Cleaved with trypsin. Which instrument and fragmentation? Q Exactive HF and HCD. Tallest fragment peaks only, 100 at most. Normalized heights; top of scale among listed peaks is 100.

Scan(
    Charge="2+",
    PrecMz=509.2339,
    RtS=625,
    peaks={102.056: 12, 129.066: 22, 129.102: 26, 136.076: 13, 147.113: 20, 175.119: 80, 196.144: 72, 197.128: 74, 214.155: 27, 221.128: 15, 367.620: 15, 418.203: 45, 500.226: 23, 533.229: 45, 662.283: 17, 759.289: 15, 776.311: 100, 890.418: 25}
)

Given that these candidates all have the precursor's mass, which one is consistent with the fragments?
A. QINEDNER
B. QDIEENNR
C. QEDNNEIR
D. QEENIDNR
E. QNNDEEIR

A

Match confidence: 99%
Annotated peaks:
y6 776.311
y1 175.119
y4 533.229
y3 418.203
a2 214.155
precursor-H2O++ 500.226
y5 662.283
y6-NH3 759.289
E immonium 102.056